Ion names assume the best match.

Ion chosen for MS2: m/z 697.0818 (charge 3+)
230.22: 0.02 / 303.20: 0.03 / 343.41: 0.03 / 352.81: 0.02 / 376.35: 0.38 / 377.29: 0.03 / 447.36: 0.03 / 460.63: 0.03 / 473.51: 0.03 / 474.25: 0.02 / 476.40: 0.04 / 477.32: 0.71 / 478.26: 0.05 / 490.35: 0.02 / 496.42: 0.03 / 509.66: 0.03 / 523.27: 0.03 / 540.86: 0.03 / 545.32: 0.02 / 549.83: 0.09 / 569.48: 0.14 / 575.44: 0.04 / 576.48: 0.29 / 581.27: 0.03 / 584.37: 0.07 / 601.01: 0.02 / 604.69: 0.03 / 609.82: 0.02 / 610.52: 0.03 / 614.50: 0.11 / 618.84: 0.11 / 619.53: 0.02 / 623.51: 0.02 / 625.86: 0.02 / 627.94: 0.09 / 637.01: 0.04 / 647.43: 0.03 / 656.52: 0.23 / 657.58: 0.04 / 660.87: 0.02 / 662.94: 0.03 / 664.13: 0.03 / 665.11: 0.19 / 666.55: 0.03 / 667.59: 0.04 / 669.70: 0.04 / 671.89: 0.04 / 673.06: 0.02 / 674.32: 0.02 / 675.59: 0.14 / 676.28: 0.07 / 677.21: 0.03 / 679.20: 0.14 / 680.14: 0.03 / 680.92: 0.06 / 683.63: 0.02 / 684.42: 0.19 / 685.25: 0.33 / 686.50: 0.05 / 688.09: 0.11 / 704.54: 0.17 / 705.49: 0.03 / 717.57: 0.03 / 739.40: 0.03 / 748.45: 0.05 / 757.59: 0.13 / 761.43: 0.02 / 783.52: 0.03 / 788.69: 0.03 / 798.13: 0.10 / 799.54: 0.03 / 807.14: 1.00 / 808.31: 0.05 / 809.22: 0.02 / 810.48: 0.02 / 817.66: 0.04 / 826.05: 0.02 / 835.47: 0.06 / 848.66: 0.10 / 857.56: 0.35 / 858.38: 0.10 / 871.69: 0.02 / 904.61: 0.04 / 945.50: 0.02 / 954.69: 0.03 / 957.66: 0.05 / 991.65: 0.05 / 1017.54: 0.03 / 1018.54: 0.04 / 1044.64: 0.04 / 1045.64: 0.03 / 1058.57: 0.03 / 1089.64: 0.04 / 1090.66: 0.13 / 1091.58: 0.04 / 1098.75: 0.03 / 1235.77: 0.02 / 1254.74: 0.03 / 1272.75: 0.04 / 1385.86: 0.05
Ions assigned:
  376.35 y1
  477.32 y2
  576.48 y3
  704.54 y4
  904.61 y6
  991.65 y7
  717.57 y13(2+)
  343.41 b1
  569.48 b3
  656.52 b4
  954.69 b8
  1098.75 b10
  549.83 b10(2+)
  1272.75 b12
  1385.86 b13
  757.59 b14(2+)
  807.14 b15(2+)
  857.56 b16(2+)
  799.54 y5-H2O
  1254.74 b12-H2O
  627.94 b12-H2O(2+)
  684.42 b13-H2O(2+)
  798.13 b15-H2O(2+)
  848.66 b16-H2O(2+)
  377.29 y1 M+1
  478.26 y2 M+1
  657.58 b4 M+1
  705.49 y4 M+1
Best match: [+229.1629]-LLLSPGGSGSSSLQVTK[+229.1629] (prob. 99%)
PTMs: a TMT 6/10/11-plex tag on the N-terminus and a TMT 6/10/11-plex tag on K17
Backbone bonds with an ion: 11 of 16
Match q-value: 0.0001
Source protein: Transport and Golgi organization protein 6 homolog (TANGO6, Q9C0B7)
Species: Homo sapiens
Order taken from the database: P5-S8, G9-S10

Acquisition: The specimen is from Homo sapiens. The proteins were cleaved with trypsin. The instrument was Orbitrap Fusion Lumos, and the fragmentation method was CID. Fragment m/z values are accurate only to about 0.5.